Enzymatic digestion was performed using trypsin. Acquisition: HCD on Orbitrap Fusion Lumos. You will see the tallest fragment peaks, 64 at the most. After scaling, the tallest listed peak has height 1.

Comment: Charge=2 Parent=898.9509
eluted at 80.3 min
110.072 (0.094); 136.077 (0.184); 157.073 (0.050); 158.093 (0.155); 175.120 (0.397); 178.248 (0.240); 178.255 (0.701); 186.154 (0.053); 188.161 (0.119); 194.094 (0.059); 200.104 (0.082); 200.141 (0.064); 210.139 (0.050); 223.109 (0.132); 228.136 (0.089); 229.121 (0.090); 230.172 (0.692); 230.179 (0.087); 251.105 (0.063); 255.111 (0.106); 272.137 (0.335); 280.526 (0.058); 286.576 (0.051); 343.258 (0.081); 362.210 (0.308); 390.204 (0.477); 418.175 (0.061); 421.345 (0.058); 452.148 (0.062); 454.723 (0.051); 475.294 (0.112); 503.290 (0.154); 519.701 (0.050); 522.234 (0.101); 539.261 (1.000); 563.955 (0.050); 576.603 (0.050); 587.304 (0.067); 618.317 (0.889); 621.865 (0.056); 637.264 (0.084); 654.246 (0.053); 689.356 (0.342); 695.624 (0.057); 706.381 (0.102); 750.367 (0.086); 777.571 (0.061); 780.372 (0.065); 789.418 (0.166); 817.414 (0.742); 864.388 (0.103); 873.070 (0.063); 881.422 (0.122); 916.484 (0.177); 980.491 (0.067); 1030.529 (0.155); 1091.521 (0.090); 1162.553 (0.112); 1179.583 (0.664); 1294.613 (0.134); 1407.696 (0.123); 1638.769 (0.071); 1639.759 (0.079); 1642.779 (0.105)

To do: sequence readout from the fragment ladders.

With m/z 898.9509 and charge 2+, the precursor has a neutral mass of 1795.887 Da.

y ions: C-terminus first, starting mass water plus a proton (19.018):
y1 175.120: +156.102 = R
y ion 539.261: +364.141 = unidentified residues
y ion 881.422: +342.161 = a gap that may be R + W (this step gives no order)
y ion 980.491: +99.069 = V
y ion 1179.583: +199.092 = a gap that may be A + Q (this step gives no order)
y ion 1294.613: +115.030 = D
y ion 1407.696: +113.083 = L/I
From the last y ion to the whole peptide (MH+): 389.20 = C(+57.02) with the terminal +229.16

b-ion series, N-terminus onward, starting at 1.007 (a proton):
b1 390.204: +389.197 = C(+57.02) with the terminal +229.16
b2 503.290: +113.086 = L/I
b3 618.317: +115.027 = D
b4 689.356: +71.039 = A
b5 817.414: +128.058 = Q
b6 916.484: +99.070 = V
b7 1030.529: +114.045 = N

From b 1030.529, y 539.261 and the neutral mass: 228.11 = a gap that may be D + L/I, or E + V, or M + P (this step gives no order)

What the steps support is [+229.1629]-C[+57.0215]LDAQVN[228.11][364.141]R; they leave the rest open. Mass does not tell L from I, so L stands for either.

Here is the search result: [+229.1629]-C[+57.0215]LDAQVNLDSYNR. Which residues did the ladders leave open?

LD accounts for the 228.11 gap (calc. 228.111).
SYN accounts for the 364.141 gap (calc. 364.138).
Its calculated mass is 1795.873 Da, and the precursor gives 1795.887.

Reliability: 99%
Marked peaks:
m/z 539.26: y4
m/z 618.32: b3
m/z 817.41: b5
m/z 230.17: cleaved tag
m/z 1179.58: y10
m/z 390.20: b1
m/z 175.12: y1
m/z 689.36: b4
m/z 272.14: y2-NH3
m/z 362.21: a1
m/z 136.08: immonium Y
m/z 916.48: b6
m/z 789.42: a5
m/z 1030.53: b7
m/z 158.09: y1-NH3
m/z 503.29: b2
m/z 1294.61: y11
m/z 223.11: int SY-CO
m/z 1407.70: y12
m/z 881.42: y7
m/z 475.29: a2
m/z 1162.55: y10-NH3
m/z 864.39: y7-NH3
m/z 522.23: y4-NH3
m/z 229.12: int LD
m/z 1091.52: y9-NH3
m/z 228.14: int QV
m/z 637.26: y5-NH3
m/z 200.10: int AQ
m/z 980.49: y8
m/z 200.14: int QV-CO
m/z 251.11: int SY